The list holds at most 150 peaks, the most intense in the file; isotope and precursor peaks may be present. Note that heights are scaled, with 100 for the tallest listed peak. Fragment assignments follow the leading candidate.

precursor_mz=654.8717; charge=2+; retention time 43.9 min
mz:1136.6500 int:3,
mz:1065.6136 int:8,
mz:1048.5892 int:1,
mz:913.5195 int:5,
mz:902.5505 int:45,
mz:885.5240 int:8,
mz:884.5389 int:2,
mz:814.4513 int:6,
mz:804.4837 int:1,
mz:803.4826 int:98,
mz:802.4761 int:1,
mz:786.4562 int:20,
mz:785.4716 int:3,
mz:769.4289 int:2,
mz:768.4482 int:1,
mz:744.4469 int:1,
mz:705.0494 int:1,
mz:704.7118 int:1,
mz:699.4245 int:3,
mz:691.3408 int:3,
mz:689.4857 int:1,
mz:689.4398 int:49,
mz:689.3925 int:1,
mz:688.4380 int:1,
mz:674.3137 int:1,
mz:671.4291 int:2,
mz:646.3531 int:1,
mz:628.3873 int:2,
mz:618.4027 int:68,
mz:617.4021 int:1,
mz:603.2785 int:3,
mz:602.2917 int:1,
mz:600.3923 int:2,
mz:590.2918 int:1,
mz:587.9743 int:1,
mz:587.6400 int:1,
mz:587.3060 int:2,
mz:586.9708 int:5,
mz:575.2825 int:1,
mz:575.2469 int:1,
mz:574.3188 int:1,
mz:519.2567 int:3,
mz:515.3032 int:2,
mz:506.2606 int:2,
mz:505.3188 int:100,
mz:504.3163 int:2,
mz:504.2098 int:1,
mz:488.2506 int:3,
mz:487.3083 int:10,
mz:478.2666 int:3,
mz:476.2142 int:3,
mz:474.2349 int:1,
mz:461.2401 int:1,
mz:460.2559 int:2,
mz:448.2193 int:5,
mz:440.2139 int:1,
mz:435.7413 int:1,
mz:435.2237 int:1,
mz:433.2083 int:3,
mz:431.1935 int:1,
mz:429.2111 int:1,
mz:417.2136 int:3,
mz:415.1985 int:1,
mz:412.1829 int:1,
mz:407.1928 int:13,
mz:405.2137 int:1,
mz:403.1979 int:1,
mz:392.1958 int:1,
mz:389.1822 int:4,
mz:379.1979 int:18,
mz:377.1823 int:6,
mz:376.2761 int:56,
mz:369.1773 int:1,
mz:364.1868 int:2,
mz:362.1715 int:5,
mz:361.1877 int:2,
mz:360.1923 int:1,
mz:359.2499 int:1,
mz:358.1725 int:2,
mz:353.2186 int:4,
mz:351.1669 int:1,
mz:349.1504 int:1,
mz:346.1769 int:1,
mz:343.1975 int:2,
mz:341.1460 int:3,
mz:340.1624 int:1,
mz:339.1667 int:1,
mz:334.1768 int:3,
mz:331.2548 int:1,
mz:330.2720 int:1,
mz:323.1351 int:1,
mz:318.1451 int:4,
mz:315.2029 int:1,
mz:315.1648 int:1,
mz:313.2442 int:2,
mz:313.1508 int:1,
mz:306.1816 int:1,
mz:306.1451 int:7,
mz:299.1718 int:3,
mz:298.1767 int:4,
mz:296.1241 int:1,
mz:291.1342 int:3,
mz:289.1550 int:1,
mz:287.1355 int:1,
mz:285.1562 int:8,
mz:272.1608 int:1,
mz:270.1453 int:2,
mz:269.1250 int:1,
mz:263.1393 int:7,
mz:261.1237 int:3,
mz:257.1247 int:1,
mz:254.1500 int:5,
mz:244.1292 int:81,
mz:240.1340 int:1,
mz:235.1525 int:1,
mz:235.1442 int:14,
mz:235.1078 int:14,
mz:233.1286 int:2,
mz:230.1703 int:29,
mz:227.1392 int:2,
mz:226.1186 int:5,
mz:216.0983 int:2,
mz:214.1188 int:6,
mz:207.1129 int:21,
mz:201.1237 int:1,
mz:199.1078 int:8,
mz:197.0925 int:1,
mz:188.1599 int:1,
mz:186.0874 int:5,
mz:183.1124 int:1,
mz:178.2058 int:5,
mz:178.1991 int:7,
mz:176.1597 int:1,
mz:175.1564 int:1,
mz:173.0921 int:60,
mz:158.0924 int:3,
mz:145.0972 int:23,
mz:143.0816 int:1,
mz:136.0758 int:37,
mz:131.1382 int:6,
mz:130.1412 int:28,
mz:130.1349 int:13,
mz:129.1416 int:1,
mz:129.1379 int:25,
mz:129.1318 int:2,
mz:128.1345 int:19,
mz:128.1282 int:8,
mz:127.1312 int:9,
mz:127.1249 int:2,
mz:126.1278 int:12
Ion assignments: 376.2761 [y1+], 505.3188 [y2+], 618.4027 [y3+], 689.4398 [y4+], 803.4826 [y5+], 902.5505 [y6+], 1065.6136 [y7+], 1136.6500 [y8+], 173.0921 [b2+], 244.1292 [b3+], 407.1928 [b4+], 506.2606 [b5+], 691.3408 [b7+], 359.2499 [y1-NH3+], 487.3083 [y2-H2O+], 600.3923 [y3-H2O+], 671.4291 [y4-H2O+], 785.4716 [y5-H2O+], 786.4562 [y5-NH3+], 884.5389 [y6-H2O+], 885.5240 [y6-NH3+], 1048.5892 [y7-NH3+], 226.1186 [b3-H2O+], 389.1822 [b4-H2O+], 488.2506 [b5-H2O+], 602.2917 [b6-H2O+], 603.2785 [b6-NH3+], 674.3137 [b7-NH3+], 145.0972 [a2+], 379.1979 [a4+], 478.2666 [a5+], 646.3531 [prec-NH3++], 143.0816 [internal-AA], 158.0924 [internal-NA-CO], 186.0874 [internal-NA], 207.1129 [internal-AY-CO], 214.1188 [internal-VN], 235.1078 [internal-AY], 235.1442 [internal-YV-CO], 263.1393 [internal-YV], 285.1562 [internal-VNA], 299.1718 [internal-NAI], 306.1451 [internal-AAY], 334.1768 [internal-AYV], 377.1823 [internal-YVN], 405.2137 [internal-AAYV], 448.2193 [internal-AYVN], 136.0758 [imm. Y], 230.1703 [tag ion], 126.1278 [tag reporter], 127.1249 [tag reporter], 127.1312 [tag reporter], 128.1282 [tag reporter], 128.1345 [tag reporter], 129.1318 [tag reporter], 129.1379 [tag reporter], 129.1416 [tag reporter], 130.1349 [tag reporter], 130.1412 [tag reporter], 131.1382 [tag reporter], 804.4837 [y5+ 13C]
Plausible peptides: {"TAAYVNAIEK(+229.16)": "confident"}
PTMs: a TMT 6/10/11-plex tag on K10; Formula: C56[13C]4H98N13[15N]O18; Matched intensity: 85%; Backbone bonds with an ion: 8 of 9; From protein: Glutamate dehydrogenase 1, mitochondrial (Glud1, P26443); Position in protein: 536-545; Precursor neutral mass: 1307.729 Da

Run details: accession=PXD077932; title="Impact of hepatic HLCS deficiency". Species: Mus musculus. Experimental condition: run type: fraction series; material: liver; genotype: Hlcs floxed; time: 24 h fasted; tmt mix: eGFP-injected control and iCre-injected Hlcs liver knockout; fraction: 21. Protease: trypsin. Spectra were acquired by HCD fragmentation; the instrument was Orbitrap Fusion Lumos.